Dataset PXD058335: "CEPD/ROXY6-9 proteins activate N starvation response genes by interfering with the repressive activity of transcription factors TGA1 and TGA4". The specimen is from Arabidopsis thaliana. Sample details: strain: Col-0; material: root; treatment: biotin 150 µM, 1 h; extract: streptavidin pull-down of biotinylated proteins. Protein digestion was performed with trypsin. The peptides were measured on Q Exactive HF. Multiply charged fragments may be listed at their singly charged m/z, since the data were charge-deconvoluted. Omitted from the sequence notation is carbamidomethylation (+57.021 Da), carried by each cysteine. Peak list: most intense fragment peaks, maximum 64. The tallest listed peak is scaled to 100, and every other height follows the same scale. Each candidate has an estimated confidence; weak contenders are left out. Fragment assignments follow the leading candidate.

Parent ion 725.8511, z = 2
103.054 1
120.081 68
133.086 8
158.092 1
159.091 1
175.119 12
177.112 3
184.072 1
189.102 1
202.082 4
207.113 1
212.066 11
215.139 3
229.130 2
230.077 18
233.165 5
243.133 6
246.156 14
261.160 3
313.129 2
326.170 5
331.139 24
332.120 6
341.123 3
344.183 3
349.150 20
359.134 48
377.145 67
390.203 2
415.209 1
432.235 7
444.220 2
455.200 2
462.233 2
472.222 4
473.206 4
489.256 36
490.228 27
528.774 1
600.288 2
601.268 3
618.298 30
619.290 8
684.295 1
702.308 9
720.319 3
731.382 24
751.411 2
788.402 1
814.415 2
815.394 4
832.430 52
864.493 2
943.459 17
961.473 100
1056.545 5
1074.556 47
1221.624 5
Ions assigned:
175.119 → y1
246.156 → y2
432.235 → y3
489.256 → y4
618.298 → y5
731.382 → y6
832.430 → y7
961.473 → y8
1074.556 → y9
1221.624 → y10
230.077 → b2
377.145 → b3
490.228 → b4
720.319 → b6
158.092 → y1-17
229.130 → y2-17
415.209 → y3-17
600.288 → y5-18
814.415 → y7-18
943.459 → y8-18
1056.545 → y9-18
528.774 → y9-18^2
212.066 → b2-18
359.134 → b3-18
472.222 → b4-18
473.206 → b4-17
702.308 → b6-18
815.394 → b7-18
202.082 → a2
349.150 → a3
462.233 → a4
215.139 → int TL
233.165 → int FI-28
243.133 → int IE
261.160 → int FI
326.170 → int IET-18
344.183 → int IET
390.203 → int FIE
120.081 → immonium F
159.091 → immonium W
Top hit: [+27.9949]-NSFIETLEGWAR
Conf.: likely, 65%
Other contenders: NS[+27.9949]FIETLEGWAR - long shot, 25%
These differ only in where the modification sits.
Precursor neutral mass: 1449.688 Da